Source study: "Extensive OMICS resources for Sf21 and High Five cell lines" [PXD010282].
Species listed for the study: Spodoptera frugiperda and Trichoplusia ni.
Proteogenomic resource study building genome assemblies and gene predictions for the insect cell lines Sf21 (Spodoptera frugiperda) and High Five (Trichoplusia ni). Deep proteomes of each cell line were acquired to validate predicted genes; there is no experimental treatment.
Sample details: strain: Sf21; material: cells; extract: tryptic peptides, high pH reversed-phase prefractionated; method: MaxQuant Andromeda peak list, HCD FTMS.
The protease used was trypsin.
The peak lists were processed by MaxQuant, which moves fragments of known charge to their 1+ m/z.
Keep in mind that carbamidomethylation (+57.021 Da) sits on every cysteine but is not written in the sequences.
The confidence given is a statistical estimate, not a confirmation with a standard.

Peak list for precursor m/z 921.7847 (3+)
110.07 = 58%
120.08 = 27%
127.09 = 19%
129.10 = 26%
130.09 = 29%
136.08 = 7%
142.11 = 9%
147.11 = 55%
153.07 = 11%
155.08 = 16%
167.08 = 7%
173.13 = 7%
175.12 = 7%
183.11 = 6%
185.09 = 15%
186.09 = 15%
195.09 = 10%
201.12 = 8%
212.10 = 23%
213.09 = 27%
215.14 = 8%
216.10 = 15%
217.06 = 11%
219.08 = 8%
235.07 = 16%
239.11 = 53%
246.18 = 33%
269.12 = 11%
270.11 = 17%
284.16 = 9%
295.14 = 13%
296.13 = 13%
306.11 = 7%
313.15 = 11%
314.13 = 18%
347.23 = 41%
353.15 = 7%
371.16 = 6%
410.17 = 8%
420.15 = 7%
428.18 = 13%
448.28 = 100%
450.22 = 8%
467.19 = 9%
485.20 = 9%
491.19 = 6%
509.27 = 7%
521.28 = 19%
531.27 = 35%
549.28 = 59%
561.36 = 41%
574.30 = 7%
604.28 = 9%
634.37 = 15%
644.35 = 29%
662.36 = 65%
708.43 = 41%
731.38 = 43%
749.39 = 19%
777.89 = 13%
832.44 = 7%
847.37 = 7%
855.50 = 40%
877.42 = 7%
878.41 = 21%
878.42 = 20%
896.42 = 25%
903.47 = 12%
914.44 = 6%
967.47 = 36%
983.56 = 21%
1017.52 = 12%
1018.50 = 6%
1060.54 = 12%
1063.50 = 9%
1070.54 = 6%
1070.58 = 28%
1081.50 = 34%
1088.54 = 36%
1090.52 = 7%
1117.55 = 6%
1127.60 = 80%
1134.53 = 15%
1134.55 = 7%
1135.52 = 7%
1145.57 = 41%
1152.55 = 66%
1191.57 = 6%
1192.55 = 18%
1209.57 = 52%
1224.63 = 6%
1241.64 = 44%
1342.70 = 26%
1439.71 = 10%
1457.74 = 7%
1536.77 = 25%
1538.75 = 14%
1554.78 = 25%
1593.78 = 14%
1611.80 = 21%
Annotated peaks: 147.11 = y1 +K, 246.18 = y2 +V, 347.23 = y3 +T, 448.28 = y4 +T, 561.36 = y5 +I, 708.43 = y6 +F, 855.50 = y7 +F, 983.56 = y8 +Q, 1127.60 = y10 +GS, 1241.64 = y11 +N, 1342.70 = y12 +T, 1457.74 = y13 +N(+0.98), 1554.78 = y14 +P, 777.89 = y14++, 1611.80 = y15 +G, 239.11 = b2 +HT, 549.28 = b6, 662.36 = b7 +L, 749.39 = b8 +S, 896.42 = b9 +M(+15.99), 967.47 = b10 +A, 1081.50 = b11 +N, 1152.55 = b12 +A, 1209.57 = b13 +G, 129.10 = y1-H2O, 130.09 = y1-NH3, 1224.63 = y11-NH3, 1439.71 = y13-H2O, 1536.77 = y14-H2O, 1593.78 = y15-H2O, 531.27 = b6-H2O, 644.35 = b7-H2O, 731.38 = b8-H2O, 878.42 = b9-H2O, 903.47 = b10-CH4SO, 1063.50 = b11-H2O, 1088.54 = b12-CH4SO, 1134.53 = b12-H2O, 1135.52 = b12-NH3, 1145.57 = b13-CH4SO, 1191.57 = b13-H2O, 1192.55 = b13-NH3, 521.28 = a6, 634.37 = a7, 127.09 = internal-GP-CO, 155.08 = internal-GP, 173.13 = internal-LS-CO, 183.11 = internal-LS-H2O, 185.09 = internal-PN(+0.98)-CO, 186.09 = internal-AN, 201.12 = internal-LS, 212.10 = internal-GPG, 213.09 = internal-PN(+0.98), 215.14 = internal-IT, 216.10 = internal-TN, 217.06 = internal-SM(+15.99)-H2O, 219.08 = internal-M(+15.99)A, 235.07 = internal-SM(+15.99), 270.11 = internal-GPN(+0.98), 295.14 = internal-FF, 296.13 = internal-PN(+0.98)T-H2O, 306.11 = internal-SM(+15.99)A, 313.15 = internal-TGPG, 314.13 = internal-PN(+0.98)T, 371.16 = internal-GPN(+0.98)T, 428.18 = internal-PN(+0.98)TN, 485.20 = internal-PN(+0.98)TNG, 110.07 = immonium H, 120.08 = immonium F
First choice: HTGPGVLSM(+15.99)ANAGPN(+0.98)TNGSQFFITTVK [high, 95%]
Modifications: oxidation on M9 and deamidation on N15
Calculated mass: 2762.3334 Da
Precursor error: -0.4 ppm
Intensity explained: 86%
Backbone bonds with an ion: 21 of 26
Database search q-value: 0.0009
Observed mass: 2762.332 Da